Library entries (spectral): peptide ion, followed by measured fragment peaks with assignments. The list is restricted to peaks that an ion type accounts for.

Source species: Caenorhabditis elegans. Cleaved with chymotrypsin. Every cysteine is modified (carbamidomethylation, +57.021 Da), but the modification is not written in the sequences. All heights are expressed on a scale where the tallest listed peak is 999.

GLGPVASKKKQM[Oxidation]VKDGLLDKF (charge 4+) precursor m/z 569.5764
m=166.086 h=482 y1
m=228.135 h=265 b3
m=254.150 h=523 int GPV
m=286.140 h=157 int DGL
m=294.182 h=811 y2
m=297.193 h=221 a4
m=325.188 h=205 b4
m=409.209 h=360 y3
m=692.400 h=320 y6
m=807.428 h=332 y7
m=935.522 h=200 y8
m=1437.780 h=239 y12
m=1519.898 h=182 b15-CH4SO
m=1583.901 h=296 b15
m=1781.003 h=381 y15
m=1788.039 h=545 y16-CH4SO
m=1834.032 h=334 y16-H2O
m=1852.038 h=739 y16
m=1951.111 h=481 y17
m=2041.183 h=527 y19-CH4SO
m=2048.167 h=468 y18
m=2088.172 h=336 y19-NH3
m=2105.185 h=999 y19
Estimated confidence: 0.99